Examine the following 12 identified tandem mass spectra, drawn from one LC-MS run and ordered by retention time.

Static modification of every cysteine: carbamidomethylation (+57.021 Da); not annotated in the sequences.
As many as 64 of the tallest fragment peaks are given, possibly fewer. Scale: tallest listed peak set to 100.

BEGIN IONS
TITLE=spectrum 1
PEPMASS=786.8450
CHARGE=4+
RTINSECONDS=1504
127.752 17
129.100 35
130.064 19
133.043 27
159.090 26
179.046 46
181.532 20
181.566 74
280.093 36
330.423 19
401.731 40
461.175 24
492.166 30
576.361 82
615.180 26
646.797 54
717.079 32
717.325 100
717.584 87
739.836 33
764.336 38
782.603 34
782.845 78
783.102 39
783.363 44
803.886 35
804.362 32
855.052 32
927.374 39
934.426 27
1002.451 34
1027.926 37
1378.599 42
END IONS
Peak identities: y1 (179.046); y2 (280.093); y11 (1378.599); y16++ (1027.926); b4 (576.361); b6++ (401.731); b10++ (646.797); b11++ (739.836); b12++ (803.886); precursor-NH3++++ (782.603); imm C(cam) (133.043); imm W (159.090)
First choice: RYKKPECQSDWQCPGKKRCCPDTC (90%)

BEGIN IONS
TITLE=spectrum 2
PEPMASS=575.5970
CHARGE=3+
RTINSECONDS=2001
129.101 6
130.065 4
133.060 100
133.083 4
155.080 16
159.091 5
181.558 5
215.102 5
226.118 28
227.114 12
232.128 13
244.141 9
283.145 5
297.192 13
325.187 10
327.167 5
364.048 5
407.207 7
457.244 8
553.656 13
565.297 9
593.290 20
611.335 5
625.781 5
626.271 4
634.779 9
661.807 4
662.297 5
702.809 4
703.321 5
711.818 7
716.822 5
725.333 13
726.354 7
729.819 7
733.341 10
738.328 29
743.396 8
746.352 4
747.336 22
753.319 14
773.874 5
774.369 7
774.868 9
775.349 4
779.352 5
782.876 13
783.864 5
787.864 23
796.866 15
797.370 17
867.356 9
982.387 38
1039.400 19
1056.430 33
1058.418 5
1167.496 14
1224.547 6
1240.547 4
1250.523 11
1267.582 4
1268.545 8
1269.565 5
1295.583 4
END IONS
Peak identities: y1 (133.060); y2 (232.128); y5 (457.244); y8 (743.396); b2 (244.141); b3 (407.207); b4 (593.290); b5 (753.319); b6 (867.356); b7 (982.387); b8 (1039.400); b9 (1167.496); b10 (1268.545); b10++ (634.779); b12++ (711.818); b13++ (747.336); b14++ (796.866); y2-NH3 (215.102); b2-NH3 (227.114); b10-H2O (1250.523); b10-H2O++ (625.781); b10-NH3++ (626.271); b12-H2O++ (702.809); b13-H2O++ (738.328); b14-H2O++ (787.864); a10 (1240.547); internal PG (155.080); internal PGA (226.118); internal PGAV (325.187); internal TPGA (327.167); imm W (159.091); b14++ 13C (797.370)
First choice: SRYWCNDGKTPGAVN (99%)

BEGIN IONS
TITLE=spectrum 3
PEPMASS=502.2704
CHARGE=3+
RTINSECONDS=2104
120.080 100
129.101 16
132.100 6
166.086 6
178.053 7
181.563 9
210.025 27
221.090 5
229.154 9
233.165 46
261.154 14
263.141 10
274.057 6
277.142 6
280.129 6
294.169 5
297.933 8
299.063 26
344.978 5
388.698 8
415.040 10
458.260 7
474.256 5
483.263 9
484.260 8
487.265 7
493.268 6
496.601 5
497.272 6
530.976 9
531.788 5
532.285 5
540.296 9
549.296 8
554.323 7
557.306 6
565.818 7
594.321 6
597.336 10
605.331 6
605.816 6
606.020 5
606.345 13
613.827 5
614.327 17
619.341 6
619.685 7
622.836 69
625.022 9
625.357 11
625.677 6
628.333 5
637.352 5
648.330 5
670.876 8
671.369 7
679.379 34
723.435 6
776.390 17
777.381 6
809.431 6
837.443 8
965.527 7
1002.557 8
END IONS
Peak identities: y1 (166.086); y2 (280.129); y4++ (261.154); y7++ (458.260); y8 (1002.557); y9++ (565.818); y10++ (622.836); y11++ (679.379); b9++ (549.296); y5-NH3 (605.331); y8-NH3++ (493.268); y10-H2O++ (613.827); y10-NH3++ (614.327); b9-H2O++ (540.296); a2 (233.165); precursor-NH3+++ (496.601); internal HR (294.169); imm F (120.080)
First choice: FLNQSHRTLKNF (99%)

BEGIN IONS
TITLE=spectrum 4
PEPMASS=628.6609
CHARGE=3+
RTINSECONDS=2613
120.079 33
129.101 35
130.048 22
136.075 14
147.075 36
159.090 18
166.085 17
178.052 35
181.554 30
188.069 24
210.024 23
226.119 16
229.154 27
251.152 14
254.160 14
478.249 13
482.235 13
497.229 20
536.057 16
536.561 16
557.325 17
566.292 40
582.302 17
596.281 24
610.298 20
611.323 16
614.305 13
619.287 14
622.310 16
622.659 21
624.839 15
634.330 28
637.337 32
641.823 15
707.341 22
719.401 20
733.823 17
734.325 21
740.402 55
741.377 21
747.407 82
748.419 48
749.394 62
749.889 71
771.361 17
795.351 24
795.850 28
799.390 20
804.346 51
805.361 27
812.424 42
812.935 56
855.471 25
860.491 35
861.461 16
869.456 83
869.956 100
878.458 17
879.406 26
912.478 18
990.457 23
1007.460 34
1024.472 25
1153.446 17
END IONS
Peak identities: y1 (147.075); y10 (1024.472); b2 (254.160); b6 (634.330); b7 (747.407); b8 (860.491); b10++ (557.325); b14++ (740.402); b16++ (812.424); b17++ (869.456); y1-NH3 (130.048); y10-NH3 (1007.460); precursor-H2O+++ (622.659); b17++ 13C (869.956)
First choice: RPPPEGLLPRPPGDSGNQ (90%)

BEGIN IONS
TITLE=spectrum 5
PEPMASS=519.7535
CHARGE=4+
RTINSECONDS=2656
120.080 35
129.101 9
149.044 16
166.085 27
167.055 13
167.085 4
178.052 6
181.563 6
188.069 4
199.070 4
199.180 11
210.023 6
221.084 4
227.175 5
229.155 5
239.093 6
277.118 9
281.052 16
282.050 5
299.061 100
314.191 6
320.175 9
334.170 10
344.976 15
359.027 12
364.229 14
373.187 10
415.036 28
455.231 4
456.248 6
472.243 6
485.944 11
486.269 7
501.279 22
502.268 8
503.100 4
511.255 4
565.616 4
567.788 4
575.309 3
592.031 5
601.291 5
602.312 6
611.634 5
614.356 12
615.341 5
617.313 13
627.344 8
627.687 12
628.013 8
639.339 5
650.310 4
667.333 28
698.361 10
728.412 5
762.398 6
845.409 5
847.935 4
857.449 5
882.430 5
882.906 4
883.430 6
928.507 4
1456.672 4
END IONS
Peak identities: y1 (166.085); b7 (667.333); b7++ (334.170); b12++ (567.788); b15++ (762.398); b17++ (847.935); b17+++ (565.616); y2-H2O (277.118); b7-NH3 (650.310); b18-H2O++ (882.430); a7 (639.339); imm F (120.080)
First choice: KGMHGGVPGGKQFIENGSEF (90%)

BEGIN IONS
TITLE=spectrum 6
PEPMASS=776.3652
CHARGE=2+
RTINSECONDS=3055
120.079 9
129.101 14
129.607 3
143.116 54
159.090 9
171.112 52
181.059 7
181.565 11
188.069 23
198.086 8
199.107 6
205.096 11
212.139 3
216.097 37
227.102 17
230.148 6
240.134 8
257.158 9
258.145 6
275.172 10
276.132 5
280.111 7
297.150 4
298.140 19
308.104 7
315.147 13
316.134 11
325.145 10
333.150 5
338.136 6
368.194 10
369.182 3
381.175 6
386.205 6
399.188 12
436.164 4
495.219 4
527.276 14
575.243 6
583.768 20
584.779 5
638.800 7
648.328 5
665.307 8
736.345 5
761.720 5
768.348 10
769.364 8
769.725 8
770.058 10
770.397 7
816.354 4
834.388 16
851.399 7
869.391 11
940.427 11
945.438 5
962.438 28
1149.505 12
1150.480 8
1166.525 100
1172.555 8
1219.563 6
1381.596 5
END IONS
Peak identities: y1 (205.096); y2 (333.150); y5 (768.348); y6 (869.391); y7 (940.427); y9 (1166.525); y9++ (583.768); y11 (1381.596); b2 (171.112); b3 (258.145); b4 (386.205); b11 (1219.563); y2-NH3 (316.134); y6-H2O (851.399); y9-NH3 (1149.505); y9-NH3++ (575.243); y10-H2O++ (638.800); b3-H2O (240.134); b4-H2O (368.194); b4-NH3 (369.182); b12-H2O++ (665.307); a2 (143.116); a3 (230.148); internal SQ-H2O (198.086); internal PE-CO (199.107); internal SQ (216.097); internal PE (227.102); internal FQ (276.132); internal CF-CO (280.111); internal PEA (298.140); internal CF (308.104); internal CFQ (436.164); internal PEATK (527.276); imm F (120.079); imm W (159.090)
First choice: AVSQPEATKCFQW (99%)

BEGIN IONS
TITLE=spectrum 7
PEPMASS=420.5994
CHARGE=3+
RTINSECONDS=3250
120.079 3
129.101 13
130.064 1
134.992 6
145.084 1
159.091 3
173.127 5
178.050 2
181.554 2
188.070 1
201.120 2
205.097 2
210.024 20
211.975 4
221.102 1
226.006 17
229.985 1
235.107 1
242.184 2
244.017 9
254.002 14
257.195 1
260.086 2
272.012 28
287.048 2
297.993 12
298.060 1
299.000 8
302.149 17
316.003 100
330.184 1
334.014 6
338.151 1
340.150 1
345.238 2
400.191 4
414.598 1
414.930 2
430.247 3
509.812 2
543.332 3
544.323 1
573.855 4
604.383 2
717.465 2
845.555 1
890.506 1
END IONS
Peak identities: y1 (205.097); y2 (302.149); y3 (430.247); y4 (543.332); y7 (890.506); y8++ (509.812); y9++ (573.855); b2 (242.184); b5 (604.383); b6 (717.465); precursor-H2O+++ (414.598); precursor-NH3+++ (414.930); imm F (120.079); imm W (159.091)
First choice: LKKFSLLKPW (90%)

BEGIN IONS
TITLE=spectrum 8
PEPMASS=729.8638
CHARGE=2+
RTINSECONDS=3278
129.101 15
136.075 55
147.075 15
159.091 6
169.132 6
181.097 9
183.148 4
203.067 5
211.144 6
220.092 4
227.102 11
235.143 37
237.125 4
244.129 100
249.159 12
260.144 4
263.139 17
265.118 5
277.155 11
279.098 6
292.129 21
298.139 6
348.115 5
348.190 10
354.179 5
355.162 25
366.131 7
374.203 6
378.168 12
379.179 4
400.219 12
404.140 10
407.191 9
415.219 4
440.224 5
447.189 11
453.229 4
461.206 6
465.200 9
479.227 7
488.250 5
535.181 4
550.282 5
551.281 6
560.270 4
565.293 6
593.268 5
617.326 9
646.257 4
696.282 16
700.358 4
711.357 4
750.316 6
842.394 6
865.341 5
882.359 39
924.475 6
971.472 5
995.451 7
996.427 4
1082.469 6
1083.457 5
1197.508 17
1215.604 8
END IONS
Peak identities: y1 (147.075); y2 (244.129); y3 (407.191); y5 (617.326); y8 (971.472); b2 (292.129); b4 (488.250); b7 (842.394); b10 (1215.604); y2-NH3 (227.102); internal PEQ (355.162); internal PVPEQ (551.281); internal PEQPL (565.293); imm Y (136.075)
First choice: YQPVPEQPLYPQ (99%)

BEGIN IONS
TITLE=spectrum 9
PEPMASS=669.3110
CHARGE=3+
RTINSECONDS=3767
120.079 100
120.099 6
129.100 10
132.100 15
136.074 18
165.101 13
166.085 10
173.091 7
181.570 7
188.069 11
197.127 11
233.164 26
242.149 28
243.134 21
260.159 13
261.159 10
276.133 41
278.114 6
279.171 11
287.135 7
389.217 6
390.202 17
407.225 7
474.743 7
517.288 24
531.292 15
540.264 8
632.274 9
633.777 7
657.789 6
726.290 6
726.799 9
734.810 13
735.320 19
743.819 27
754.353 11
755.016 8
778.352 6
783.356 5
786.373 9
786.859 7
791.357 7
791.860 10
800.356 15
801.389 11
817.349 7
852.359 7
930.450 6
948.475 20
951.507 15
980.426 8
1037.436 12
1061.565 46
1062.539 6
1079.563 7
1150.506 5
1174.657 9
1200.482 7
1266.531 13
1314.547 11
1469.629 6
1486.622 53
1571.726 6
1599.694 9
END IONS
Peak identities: y1 (132.100); y2 (260.159); y3 (407.225); b2 (173.091); b3 (287.135); b12 (1266.531); b12++ (633.777); b14 (1486.622); b14++ (743.819); b15 (1599.694); b15++ (800.356); y2-H2O (242.149); y2-NH3 (243.134); y3-H2O (389.217); y3-NH3 (390.202); b14-H2O++ (734.810); b15-H2O++ (791.357); imm F (120.079); imm Y (136.074); b15-H2O++ 13C (791.860)
First choice: ATNYNAGDRSTDYGIFQI (90%)

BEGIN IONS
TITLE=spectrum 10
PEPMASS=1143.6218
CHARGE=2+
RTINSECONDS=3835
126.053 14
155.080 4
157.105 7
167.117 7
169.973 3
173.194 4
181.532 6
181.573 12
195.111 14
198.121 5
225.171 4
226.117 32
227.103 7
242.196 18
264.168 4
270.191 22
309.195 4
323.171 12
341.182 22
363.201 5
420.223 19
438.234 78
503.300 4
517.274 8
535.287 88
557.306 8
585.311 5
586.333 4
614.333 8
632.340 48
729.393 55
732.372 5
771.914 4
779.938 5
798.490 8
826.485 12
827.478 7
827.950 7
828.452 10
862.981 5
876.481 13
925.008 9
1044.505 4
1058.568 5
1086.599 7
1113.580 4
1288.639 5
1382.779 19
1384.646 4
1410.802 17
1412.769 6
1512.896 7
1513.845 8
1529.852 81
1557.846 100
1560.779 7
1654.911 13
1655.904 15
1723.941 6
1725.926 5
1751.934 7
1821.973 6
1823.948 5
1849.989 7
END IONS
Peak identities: y3 (341.182); y4 (438.234); y5 (535.287); y6 (632.340); y7 (729.393); y17 (1725.926); b2 (270.191); b8 (826.485); b10 (1086.599); b14 (1410.802); b15 (1557.846); b16 (1654.911); b16++ (827.950); b17 (1751.934); b17++ (876.481); b18++ (925.008); y2-H2O (226.117); y2-NH3 (227.103); y3-H2O (323.171); y4-H2O (420.223); a2 (242.196); a15 (1529.852); internal GP (155.080); internal PP-CO (167.117); internal PP (195.111); internal PPPA (363.201); internal PPPPQ (517.274); internal PPPPPA (557.306); internal PPPPPQ (614.333); b16++ 13C (828.452); b16 13C (1655.904)
First choice: RIPPPPPAPYGPGIFPPPPPQP (90%)

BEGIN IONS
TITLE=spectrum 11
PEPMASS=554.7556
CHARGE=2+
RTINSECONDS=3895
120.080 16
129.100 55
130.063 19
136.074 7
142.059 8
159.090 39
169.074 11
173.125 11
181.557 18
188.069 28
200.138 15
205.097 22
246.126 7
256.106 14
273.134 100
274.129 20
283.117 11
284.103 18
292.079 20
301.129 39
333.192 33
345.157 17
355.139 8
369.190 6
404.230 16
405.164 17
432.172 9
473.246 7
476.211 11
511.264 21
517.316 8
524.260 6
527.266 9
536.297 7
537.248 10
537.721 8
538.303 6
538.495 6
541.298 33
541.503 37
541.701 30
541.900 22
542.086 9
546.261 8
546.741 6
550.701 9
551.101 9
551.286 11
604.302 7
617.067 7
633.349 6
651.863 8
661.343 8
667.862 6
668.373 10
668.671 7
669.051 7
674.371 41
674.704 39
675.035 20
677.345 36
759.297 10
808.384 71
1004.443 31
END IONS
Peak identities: y1 (205.097); y2 (333.192); y3 (404.230); y4 (517.316); y5 (677.345); y6 (808.384); b2 (301.129); b3 (432.172); b2-H2O (283.117); b2-NH3 (284.103); b6-NH3 (759.297); a2 (273.134); internal CLA (345.157); internal MCL (405.164); imm W (159.090)
First choice: NWMCLAKW (99%)

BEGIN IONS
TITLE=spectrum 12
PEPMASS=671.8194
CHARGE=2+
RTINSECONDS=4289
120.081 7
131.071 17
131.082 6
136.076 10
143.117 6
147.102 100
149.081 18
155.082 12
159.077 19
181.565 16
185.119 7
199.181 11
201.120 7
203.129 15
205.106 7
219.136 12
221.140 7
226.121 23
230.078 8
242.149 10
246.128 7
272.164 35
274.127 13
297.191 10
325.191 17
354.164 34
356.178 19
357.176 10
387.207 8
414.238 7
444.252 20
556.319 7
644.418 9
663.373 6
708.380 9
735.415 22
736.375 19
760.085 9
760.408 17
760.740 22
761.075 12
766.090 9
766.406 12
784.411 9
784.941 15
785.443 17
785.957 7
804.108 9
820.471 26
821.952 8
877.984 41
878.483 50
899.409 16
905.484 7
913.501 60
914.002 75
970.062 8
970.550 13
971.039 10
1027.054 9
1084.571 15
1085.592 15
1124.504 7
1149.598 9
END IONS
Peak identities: y2 (219.136); y5 (444.252); b2 (274.127); b3 (387.207); b7 (899.409); b10 (1124.504); y2-H2O (201.120); y3-H2O (272.164); y7-H2O (736.375); a2 (246.128); imm F (120.081); imm Y (136.076)
First choice: CLISDFYPGAVT (90%)

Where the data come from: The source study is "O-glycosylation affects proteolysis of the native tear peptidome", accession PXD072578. Material from Homo sapiens was analysed. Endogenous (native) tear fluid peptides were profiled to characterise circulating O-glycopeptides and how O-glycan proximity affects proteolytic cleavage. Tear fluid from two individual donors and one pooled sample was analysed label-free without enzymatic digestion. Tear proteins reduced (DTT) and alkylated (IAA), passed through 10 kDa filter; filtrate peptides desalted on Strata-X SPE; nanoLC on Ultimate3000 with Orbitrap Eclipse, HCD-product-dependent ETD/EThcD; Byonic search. Experimental condition: material: tear fluid; extract: endogenous peptides (10 kDa filtrate). No digest: the peptides were measured without adding a protease. For these measurements the instrument was Orbitrap Eclipse and fragmentation was done by HCD.